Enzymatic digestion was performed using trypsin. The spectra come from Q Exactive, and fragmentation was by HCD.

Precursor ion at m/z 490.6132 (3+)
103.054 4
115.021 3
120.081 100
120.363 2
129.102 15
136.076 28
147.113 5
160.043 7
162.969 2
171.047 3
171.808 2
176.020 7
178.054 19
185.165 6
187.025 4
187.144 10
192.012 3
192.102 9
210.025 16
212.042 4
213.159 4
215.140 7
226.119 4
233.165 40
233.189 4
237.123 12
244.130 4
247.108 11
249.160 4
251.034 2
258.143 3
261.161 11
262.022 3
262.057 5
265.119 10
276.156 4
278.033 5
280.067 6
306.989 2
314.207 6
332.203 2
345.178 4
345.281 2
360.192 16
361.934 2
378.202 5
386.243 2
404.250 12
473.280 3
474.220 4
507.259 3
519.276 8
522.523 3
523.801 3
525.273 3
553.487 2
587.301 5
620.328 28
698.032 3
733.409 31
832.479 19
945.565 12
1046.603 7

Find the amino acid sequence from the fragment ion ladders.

The neutral mass calculated from the precursor m/z 490.6132 and charge 3+ is 1468.818 Da.

Start at 19.018 (water plus a proton) and follow the y series from the C-terminus:
y1 147.113: +128.095 = K
y2 276.156: +129.043 = E
y3 404.250: +128.094 = K
y4 519.276: +115.026 = D
y5 620.328: +101.052 = T
y6 733.409: +113.081 = L/I
y7 832.479: +99.070 = V
y8 945.565: +113.086 = L/I
y9 1046.603: +101.038 = T
Between the last y ion and the whole peptide (MH+): 423.22 = a gap, left open

Beginning at a proton (1.007), read the b ions from the N-terminus:
b2 261.161: +260.154 = a gap that may be F + L/I (this step gives no order)
b4 525.273: +264.112 = a gap that may be T + Y (this step gives no order)

Joining the ladders at b 261.161 and y 1046.603: 163.07 = Y

That gives {260.154}YTLVLTDKEK; these steps do not settle the rest. Each L may be isoleucine.

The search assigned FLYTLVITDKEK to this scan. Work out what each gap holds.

FL accounts for the 260.154 gap (calc. 260.152).
The whole peptide comes to 1468.818 Da, against 1468.818 measured.

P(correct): 99%
Fragment annotation: 120.081 (F immonium); 233.165 (a2); 733.409 (y6); 136.076 (Y immonium); 620.328 (y5); 832.479 (y7); 360.192 (internal-LYT-H2O); 129.102 (y1-H2O); 237.123 (internal-YT-CO); 945.565 (y8); 404.250 (y3); 247.108 (internal-YT-H2O); 261.161 (b2); 187.144 (internal-TL-CO); 265.119 (internal-YT); 519.276 (y4); 215.140 (internal-TL); 1046.603 (y9); 185.165 (internal-LV-CO); 314.207 (internal-TLV); 378.202 (internal-LYT); 147.113 (y1); 276.156 (y2); 213.159 (internal-LV); 244.130 (internal-DK); 474.220 (internal-TDKE); 345.178 (internal-TDK); 525.273 (b4); 258.143 (y2-H2O); 473.280 (y8²⁺); 507.259 (b4-H2O); 386.243 (y3-H2O)